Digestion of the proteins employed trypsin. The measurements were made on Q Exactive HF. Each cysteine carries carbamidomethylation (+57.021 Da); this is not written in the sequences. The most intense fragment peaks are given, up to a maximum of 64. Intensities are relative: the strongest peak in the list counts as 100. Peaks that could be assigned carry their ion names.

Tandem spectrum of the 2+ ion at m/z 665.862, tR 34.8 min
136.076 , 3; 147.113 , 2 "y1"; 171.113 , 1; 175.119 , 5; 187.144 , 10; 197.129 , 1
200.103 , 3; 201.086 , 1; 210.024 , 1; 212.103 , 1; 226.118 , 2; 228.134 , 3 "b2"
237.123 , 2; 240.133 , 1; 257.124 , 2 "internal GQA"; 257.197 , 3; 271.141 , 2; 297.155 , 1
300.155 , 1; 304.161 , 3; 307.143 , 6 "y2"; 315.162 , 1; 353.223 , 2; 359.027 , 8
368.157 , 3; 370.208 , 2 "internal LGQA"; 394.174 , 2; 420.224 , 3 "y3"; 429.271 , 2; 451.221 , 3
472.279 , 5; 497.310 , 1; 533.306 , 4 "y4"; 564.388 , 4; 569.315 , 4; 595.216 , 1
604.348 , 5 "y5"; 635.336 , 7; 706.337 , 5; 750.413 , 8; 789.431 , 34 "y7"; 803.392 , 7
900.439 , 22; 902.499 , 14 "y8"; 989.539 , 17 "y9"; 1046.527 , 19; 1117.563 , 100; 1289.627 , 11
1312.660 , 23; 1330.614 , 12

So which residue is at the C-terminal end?
Lysine (K)

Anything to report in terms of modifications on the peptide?
Nope.

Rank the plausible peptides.
INNSLGQALLCK
Estimated probability: 99%
Lower-ranked matches: none close

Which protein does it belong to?
Tryptophan synthase (CHLRE_03g161400v5, A8IFZ9), residues 144 to 155; it is shared, with other genes numbering 1.